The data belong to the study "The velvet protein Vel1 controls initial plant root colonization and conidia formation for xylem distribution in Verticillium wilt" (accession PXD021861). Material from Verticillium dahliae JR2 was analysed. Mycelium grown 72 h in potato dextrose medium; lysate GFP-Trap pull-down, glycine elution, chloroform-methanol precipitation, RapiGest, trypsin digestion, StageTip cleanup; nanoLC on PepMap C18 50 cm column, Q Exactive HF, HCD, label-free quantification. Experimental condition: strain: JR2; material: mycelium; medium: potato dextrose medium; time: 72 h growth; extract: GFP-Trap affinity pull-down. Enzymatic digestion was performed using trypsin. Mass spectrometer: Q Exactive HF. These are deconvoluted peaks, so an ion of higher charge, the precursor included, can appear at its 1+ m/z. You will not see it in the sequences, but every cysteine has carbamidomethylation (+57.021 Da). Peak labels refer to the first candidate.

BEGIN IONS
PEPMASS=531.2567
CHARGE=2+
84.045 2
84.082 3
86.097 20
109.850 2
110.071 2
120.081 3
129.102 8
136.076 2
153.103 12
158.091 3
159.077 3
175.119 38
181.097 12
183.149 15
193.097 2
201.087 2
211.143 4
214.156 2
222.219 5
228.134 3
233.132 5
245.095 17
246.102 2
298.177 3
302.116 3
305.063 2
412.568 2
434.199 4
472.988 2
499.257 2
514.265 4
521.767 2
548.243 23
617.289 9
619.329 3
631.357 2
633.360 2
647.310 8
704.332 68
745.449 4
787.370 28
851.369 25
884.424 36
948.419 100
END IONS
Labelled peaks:
- immonium L/I, 86.097
- y1-NH3, 158.091
- y1, 175.119
- a2, 183.149
- b2, 211.143
- internal PM(ox), 245.095
- internal PM(ox)G, 302.116
- y4, 434.199
- parent-CH4SO++, 499.257
- b5, 514.265
- y5, 548.243
- y6, 647.310
- y7, 704.332
- y8-CH4SO, 787.370
- y8, 851.369
- y9-CH4SO, 884.424
- y9, 948.419
Best candidate: LPM(ox)GVNSGDR - 0.99
Mods: oxidation on M3
Formula: C42H72N14O16S
Precursor mass error: +1.6 ppm
Cleavages seen: 7 of 9
Protein match: 10 kDa heat shock protein (BJF96_g10250, A0A2J8FH38)
Location: 63-72
Neutral mass: 1060.499 Da